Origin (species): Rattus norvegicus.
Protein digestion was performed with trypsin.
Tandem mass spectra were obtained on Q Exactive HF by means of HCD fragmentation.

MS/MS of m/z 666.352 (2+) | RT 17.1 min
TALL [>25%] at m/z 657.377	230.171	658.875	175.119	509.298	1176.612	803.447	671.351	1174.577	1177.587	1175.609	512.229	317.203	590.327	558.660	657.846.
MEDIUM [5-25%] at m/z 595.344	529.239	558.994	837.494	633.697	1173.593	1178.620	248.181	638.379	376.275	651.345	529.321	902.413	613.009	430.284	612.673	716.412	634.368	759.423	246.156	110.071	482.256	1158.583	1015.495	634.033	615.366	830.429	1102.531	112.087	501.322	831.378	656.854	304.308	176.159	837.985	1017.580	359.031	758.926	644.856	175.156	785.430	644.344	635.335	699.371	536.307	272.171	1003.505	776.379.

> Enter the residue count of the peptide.
It contains 10 residues.

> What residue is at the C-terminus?
R, that is, arginine.

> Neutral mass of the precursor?
1330.689 Da, from (m/z − 1.00728) × 2.

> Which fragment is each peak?
y1+ +R (175.119) | y7+ (831.378) | y8+ +A (902.413) | y9+ +I (1015.495) | b1+ +(tmt)-S (317.203) | b2+ +I (430.284) | b3+ +A (501.322) | b4+ +N (615.366) | b5+ +T (716.412) | b6+ +S (803.447) | y4-NH3+ (512.229) | b6-H2O+ (785.430) | R-NH3 immonium (112.087) | cleaved tag (230.171)

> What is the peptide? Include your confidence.
(tmt)-SIANTSPPC(cam)R
Confidence: confident

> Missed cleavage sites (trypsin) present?
The peptide contains none.